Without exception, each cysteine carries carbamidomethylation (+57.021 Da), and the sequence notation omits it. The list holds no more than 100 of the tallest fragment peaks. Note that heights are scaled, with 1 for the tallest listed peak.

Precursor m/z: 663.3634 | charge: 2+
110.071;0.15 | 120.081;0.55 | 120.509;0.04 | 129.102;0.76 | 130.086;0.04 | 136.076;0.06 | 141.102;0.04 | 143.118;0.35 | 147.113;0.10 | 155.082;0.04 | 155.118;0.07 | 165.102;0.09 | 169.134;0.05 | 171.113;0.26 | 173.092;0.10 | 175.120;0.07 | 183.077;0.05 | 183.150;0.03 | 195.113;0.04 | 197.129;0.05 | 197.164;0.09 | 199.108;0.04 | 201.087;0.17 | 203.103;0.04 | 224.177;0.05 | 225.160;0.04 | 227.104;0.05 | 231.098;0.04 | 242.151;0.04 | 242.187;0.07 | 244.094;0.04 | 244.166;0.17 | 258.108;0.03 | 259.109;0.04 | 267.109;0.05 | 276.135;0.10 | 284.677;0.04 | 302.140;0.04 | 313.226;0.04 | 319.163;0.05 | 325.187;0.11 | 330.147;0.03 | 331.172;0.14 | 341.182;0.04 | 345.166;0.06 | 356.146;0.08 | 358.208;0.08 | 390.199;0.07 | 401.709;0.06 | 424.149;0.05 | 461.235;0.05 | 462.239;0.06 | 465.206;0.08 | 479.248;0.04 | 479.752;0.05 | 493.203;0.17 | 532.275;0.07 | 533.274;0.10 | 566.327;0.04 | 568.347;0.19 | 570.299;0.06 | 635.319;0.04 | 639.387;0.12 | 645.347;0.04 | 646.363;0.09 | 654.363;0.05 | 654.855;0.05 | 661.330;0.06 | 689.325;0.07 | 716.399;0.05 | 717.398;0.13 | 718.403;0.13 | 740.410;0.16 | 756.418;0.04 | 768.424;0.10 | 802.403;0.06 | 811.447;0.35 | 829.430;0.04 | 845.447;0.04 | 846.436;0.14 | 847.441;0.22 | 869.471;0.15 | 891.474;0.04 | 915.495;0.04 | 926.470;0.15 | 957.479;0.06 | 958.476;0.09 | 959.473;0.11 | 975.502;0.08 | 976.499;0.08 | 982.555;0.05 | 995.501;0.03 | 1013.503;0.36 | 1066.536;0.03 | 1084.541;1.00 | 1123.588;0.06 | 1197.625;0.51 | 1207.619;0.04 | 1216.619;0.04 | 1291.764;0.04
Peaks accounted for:
ion	m/z
y1 +R	175.120
y4 +FFT	570.299
y6 +GI	740.410
y7 +A	811.447
y8 +D	926.470
y9 +S	1013.503
y10 +A	1084.541
y11 +L	1197.625
b2 +KL	242.187
b3 +A	313.226
b8	756.418
y9-H2O	995.501
y10-H2O	1066.536
b2-H2O	224.177
b2-NH3	225.160
precursor-H2O++	654.363
precursor-NH3++	654.855
internal-AGI	242.151
internal-DAG	244.094
immonium F	120.081
Proposed peptide: KLASDAGIFFTR
Match confidence: 99%
Formula: C61H96N16O17
Monoisotopic mass: 1324.7139 Da
Precursor mass error: -1.3 ppm
Intensity explained: 34%
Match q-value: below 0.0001
Measured neutral mass: 1324.712 Da
Stretches of unproven order: G7-I8, F9-T11

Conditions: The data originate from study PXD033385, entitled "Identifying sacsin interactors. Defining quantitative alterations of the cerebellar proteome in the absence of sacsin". The study covers Homo sapiens and Mus musculus. Experimental condition: strain: C57BL/6; material: cerebellum; genotype: Sacs knockout; extract: whole tissue lysate (8 M urea); method: Orbitrap Exploris 480. Digestion: trypsin. The data were collected using HCD fragmentation.